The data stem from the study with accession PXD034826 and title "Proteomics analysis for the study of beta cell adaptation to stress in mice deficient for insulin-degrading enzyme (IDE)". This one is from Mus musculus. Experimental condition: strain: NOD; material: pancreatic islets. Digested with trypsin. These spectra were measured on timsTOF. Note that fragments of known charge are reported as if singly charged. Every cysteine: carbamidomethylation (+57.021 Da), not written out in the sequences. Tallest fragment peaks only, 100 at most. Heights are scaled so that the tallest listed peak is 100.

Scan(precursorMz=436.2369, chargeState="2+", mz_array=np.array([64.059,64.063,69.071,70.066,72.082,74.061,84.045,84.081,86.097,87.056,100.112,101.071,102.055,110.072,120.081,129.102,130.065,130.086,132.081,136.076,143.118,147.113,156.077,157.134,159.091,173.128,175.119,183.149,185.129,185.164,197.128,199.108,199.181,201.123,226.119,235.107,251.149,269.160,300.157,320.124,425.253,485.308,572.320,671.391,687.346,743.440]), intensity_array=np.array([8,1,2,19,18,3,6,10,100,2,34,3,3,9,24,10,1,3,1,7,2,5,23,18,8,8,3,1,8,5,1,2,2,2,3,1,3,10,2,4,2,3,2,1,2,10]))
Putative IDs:
1. LADFGVLH, 0.98
Chemical formula: C41H62N10O11
Theoretical neutral mass: 870.4600 Da
Precursor error: -0.8 ppm
Cleavages seen: 5 of 7
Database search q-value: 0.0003
Protein match: Threonine--tRNA ligase 1, cytoplasmic (Tars1, Q9D0R2)
Protein positions: 433-440
Specificity: one end was not made by the enzyme
Residues whose order the peaks leave open: L1-A2, G5-V6
Fragment annotation:
* 72.082 = V immonium
* 86.097 = L/I immonium
* 110.072 = H immonium
* 120.081 = F immonium
* 156.077 = y1
* 157.134 = a2
* 185.129 = b2
* 251.149 = y2-H2O
* 269.160 = y2
* 300.157 = b3
* 320.124 = internal-DFG
* 425.253 = y4
* 572.320 = y5
* 687.346 = y6